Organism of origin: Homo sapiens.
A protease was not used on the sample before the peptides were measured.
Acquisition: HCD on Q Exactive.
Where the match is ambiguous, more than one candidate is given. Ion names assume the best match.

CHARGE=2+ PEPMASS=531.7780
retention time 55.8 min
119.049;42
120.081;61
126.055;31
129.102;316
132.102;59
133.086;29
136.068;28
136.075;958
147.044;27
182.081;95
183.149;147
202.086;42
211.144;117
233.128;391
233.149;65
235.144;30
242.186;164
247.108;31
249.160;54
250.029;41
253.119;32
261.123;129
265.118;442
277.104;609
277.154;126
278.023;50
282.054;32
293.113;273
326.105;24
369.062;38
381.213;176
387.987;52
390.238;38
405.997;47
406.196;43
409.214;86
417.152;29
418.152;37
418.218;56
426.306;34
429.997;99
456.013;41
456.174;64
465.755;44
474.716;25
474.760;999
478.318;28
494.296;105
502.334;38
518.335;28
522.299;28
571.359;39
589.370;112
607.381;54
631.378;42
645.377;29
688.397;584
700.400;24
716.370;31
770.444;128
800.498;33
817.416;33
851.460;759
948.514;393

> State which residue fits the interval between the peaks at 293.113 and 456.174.
Subtraction gives 163.061, which matches the residue mass of tyrosine (Y) (163.063).

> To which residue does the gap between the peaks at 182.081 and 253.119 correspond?
Peak-to-peak difference 71.038; matches alanine (A), residue mass 71.037.

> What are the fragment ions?
y1	182.081
y2	253.119
y3	381.213
y4	494.296
y5	607.381
y6	770.444
b2	293.113
b3	456.174
a2	265.118
int. YLL	390.238
int. EYL	406.196
int. LLKA	426.306
int. YLLK	518.335
Imm-Y	136.075

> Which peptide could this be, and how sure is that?
#1 YEYLLKAY (prob. 99%)
Likely also present: IPYGERITL/2 at m/z 531.30, with y1 132.102, b2 211.144, y2 233.149, y4 502.334, y5 631.378, y6 688.397, b6 716.370, y7 851.460, y8 948.514